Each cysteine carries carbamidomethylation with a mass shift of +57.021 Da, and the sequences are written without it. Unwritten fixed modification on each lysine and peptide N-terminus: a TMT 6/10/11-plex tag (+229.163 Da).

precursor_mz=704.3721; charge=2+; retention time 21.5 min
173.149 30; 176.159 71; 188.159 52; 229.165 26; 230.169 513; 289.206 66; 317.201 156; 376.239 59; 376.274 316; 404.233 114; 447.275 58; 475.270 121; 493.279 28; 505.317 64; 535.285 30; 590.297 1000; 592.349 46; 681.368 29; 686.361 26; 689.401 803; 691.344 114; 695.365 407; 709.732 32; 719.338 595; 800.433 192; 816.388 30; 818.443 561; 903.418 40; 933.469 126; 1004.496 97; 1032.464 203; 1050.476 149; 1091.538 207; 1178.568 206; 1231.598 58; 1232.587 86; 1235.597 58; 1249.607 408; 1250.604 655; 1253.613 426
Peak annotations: 376.274 y1 +K, 505.317 y2 +E, 592.349 y3 +S, 689.401 y4 +P, 818.443 y5 +E, 933.469 y6 +D, 1091.538 y8 +SA, 317.201 b1 +S, 404.233 b2 +S, 475.270 b3 +A, 590.297 b4 +D, 719.338 b5 +E, 816.388 b6 +P, 903.418 b7 +S, 1032.464 b8 +E, 800.433 y5-H2O, 289.206 a1, 376.239 a2, 447.275 a3, 691.344 a5, 695.365 precursor-H2O++, 230.169 cleaved tag
Candidates:
- SSADEPSEK (prob. 99%)
PTMs: only the fixed ones | Elemental formula: C53[13C]8H100N12[15N]2O23 | Precursor error: +0.1 ppm | Bond coverage: 8 of 8 | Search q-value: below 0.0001 | Species: Felis catus | Measured neutral mass: 1406.730 Da | Order taken from the database: none

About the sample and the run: Source species: Felis catus. Sample conditions: material: kidney cortex. Proteins were subjected to digestion with trypsin. Mass spectrometer: Orbitrap Fusion Lumos.